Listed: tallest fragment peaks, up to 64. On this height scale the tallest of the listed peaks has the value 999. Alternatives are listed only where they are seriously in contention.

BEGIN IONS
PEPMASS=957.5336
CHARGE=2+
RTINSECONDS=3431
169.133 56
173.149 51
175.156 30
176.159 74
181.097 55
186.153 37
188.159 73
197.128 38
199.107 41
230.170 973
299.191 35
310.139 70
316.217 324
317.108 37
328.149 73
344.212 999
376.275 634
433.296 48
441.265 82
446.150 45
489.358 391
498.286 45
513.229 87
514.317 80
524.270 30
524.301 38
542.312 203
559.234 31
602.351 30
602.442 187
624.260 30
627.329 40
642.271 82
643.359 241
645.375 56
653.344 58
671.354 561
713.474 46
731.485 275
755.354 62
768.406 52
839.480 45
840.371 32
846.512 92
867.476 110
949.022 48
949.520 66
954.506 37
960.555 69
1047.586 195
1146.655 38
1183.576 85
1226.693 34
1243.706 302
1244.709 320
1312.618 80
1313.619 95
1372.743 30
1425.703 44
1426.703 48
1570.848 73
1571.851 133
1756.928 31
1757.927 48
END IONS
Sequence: (tmt)-NPTEPVSNDEIIK(tmt)
Estimated confidence: 99%
Other contenders: none
PTMs: a TMT 6/10/11-plex tag on the N-terminus and a TMT 6/10/11-plex tag on K13
Elemental formula: C78[13C]8H142N18[15N]2O28
Calculated mass: 1913.0512 Da
Error: +0.8 ppm
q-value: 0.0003
Source protein: Mitochondrial proton/calcium exchanger protein (Letm1, P91927)
Protein positions: 323-335
Protein's organism: Drosophila melanogaster
Order not fixed by the main ion series: none
Matched peaks:
y1 +K(tmt)	376.275
y2 +I	489.358
y3 +I	602.442
y4 +E	731.485
y5 +D	846.512
y6 +N	960.555
y7 +S	1047.586
y7^2	524.301
y8 +V	1146.655
y9 +P	1243.706
y10 +E	1372.743
y12 +PT	1570.848
b1 +(tmt)-N	344.212
b2 +P	441.265
b3 +T	542.312
b4 +E	671.354
b5 +P	768.406
b6 +V	867.476
b7 +S	954.506
b9 +ND	1183.576
b10 +E	1312.618
b11 +I	1425.703
y4-H2O	713.474
b4-H2O	653.344
a1	316.217
a3	514.317
a4	643.359
a6	839.480
parent-NH3^2	949.022
int. PV-CO	169.133
int. PT-H2O	181.097
int. PV	197.128
int. PT	199.107
int. PTE-H2O	310.139
int. SND	317.108
int. PTE	328.149
int. SNDE	446.150
int. PVSND	513.229
int. PTEPV	524.270
int. PVSNDE	642.271
whole tag	230.170
parent-NH3^2 M+1	949.520
y9 M+1	1244.709
b10 M+1	1313.619
b11 M+1	1426.703
y12 M+1	1571.851

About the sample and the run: The sample under study is from Drosophila melanogaster. Sample details: run type: fraction series; strain: w1118; material: thorax (skeletal muscle), male; mixed conditions: age 1 week and 8 weeks; fraction: 3. Peptides were generated by digestion with trypsin. Instrument and fragmentation method: Orbitrap Fusion, HCD.